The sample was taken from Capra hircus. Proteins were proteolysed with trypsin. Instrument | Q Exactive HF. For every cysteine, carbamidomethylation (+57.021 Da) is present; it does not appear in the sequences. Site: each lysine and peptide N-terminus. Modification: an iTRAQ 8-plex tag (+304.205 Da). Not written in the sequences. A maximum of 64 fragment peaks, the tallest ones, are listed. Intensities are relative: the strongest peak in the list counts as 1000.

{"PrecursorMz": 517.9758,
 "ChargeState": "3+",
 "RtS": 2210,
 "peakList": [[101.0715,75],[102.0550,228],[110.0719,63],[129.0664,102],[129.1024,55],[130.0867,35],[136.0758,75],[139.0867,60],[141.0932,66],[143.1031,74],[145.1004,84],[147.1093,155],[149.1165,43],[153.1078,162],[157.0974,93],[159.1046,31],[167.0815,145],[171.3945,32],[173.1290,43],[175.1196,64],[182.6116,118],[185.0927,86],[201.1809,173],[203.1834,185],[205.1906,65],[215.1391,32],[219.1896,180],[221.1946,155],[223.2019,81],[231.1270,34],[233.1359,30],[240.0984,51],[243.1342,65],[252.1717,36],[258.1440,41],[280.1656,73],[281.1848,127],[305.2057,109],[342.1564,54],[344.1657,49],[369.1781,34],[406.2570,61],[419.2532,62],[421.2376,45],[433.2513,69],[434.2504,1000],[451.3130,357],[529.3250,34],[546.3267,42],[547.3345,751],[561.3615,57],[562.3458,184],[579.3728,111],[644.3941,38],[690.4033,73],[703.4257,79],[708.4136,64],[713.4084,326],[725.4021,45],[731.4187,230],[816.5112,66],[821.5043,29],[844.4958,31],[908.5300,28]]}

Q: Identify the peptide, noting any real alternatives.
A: ELPSLEQK
Certainty: high, 99%
Next best: none close

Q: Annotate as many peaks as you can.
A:
* 101.0715 = imm Q
* 102.0550 = imm E
* 157.0974 = int. PS-CO
* 167.0815 = int. PS-H2O
* 185.0927 = int. PS
* 215.1391 = int. LE-CO
* 243.1342 = int. LE
* 406.2570 = a1
* 434.2504 = b1
* 451.3130 = y1
* 529.3250 = b2-H2O
* 547.3345 = b2
* 561.3615 = y2-H2O
* 562.3458 = y2-NH3
* 579.3728 = y2
* 644.3941 = b3
* 690.4033 = y3-H2O
* 703.4257 = a4
* 708.4136 = y3
* 713.4084 = b4-H2O
* 731.4187 = b4
* 816.5112 = a5
* 821.5043 = y4
* 844.4958 = b5
* 908.5300 = y5

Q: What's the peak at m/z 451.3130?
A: The identity of the m/z 451.3130 peak is y1: the last residue (K), charge 1+.

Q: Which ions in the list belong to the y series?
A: y1, y2, y3, y4 and y5.

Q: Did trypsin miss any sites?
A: Count: 0.

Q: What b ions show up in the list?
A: b1, b2, b3, b4 and b5.